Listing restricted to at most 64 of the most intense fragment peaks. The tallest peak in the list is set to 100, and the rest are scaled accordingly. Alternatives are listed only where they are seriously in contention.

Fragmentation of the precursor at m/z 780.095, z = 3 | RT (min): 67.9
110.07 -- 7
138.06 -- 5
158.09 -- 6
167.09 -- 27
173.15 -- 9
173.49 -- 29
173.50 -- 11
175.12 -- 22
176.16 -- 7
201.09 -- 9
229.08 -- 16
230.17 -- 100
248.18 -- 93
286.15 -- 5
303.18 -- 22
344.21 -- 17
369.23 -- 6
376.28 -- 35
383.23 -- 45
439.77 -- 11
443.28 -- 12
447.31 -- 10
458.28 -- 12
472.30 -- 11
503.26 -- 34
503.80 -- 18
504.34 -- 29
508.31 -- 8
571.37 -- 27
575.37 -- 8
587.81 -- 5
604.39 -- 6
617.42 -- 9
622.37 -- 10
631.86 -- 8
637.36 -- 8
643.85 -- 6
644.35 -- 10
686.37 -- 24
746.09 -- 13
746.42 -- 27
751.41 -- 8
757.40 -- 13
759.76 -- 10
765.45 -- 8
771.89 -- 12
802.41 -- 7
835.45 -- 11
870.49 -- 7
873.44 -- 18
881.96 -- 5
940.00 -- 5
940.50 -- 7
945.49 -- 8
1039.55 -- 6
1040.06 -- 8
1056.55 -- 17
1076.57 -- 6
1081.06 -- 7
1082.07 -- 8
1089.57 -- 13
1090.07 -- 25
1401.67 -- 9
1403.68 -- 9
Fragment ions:
immonium H: 110.07
cleaved tag: 230.17
y1: 376.28
b4^2: 383.23
b5^2: 439.77
y2: 447.31
b2: 472.30
b6^2: 503.80
y3: 504.34
b3: 571.37
y4: 617.42
b9^2: 631.86
b4: 765.45
y8: 1076.57
Proposed peptide: (tmt)-EIVH(cam)IQAGQC(cam)GNQIGAK(tmt) 0.45 / (tmt)-EIVH(cam)LQAGQC(cam)GNQIGAK(tmt) 0.45
Mass alone cannot separate the I and L versions.
Observed mass: 2337.263 Da

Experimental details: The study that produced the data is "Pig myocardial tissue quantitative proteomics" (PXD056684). Species sampled: Sus scrofa domesticus. The study asks how low cumulative doses of doxorubicin affect the myocardium of pigs with pre-existing left ventricular pressure overload from aortic banding. Sixteen pigs were split into control, doxorubicin, banding and banding plus doxorubicin groups, and the heart tissue was analysed by TMT10plex quantitative proteomics, with groups mixed within each multiplex run. Sample details: strain: Large White; material: myocardial tissue. The peptides come from proteins digested with trypsin. Acquisition details: instrument Orbitrap Fusion, fragmentation HCD.